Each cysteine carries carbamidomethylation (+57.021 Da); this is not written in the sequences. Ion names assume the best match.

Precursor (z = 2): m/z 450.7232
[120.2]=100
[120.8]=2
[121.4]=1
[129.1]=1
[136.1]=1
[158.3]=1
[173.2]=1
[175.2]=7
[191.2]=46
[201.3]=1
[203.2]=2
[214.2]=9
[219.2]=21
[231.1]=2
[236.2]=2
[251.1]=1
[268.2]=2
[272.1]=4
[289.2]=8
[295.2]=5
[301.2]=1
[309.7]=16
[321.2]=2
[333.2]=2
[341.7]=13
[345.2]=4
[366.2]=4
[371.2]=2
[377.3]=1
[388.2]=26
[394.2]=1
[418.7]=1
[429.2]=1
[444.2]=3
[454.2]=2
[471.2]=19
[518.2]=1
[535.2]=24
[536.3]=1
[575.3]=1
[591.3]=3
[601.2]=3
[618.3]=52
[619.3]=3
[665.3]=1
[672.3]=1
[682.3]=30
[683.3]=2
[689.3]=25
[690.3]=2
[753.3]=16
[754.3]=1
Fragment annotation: 175.2 is y1 +R, 289.2 is y2 +N, 388.2 is y3 +V, 535.2 is y4 +M[+15.9949], 682.3 is y5 +F, 341.7 is y5 2+, 753.3 is y6 +A, 219.2 is b2 +FA, 366.2 is b3 +F, 272.1 is y2-NH3, 371.2 is y3-NH3, 191.2 is a2, 536.3 is y4 isotope, 683.3 is y5 isotope, 754.3 is y6 isotope
Putative peptide: FAFM[+15.9949]VNR
Est. probability: 0.99
Modifications: oxidation on M4; Monoisotopic mass: 899.4324 Da; Error: -0.6 ppm; Explained intensity: 43%; Measured neutral mass: 899.432 Da; Order not fixed by the main ion series: none

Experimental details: The sample is from Salmonella phage SPN3US. Sample details: material: cells; medium: M9CA medium with glucose. The protease used was trypsin. Mass spectrometer used: Orbitrap Fusion Lumos. Fragment m/z values are accurate only to about 0.5.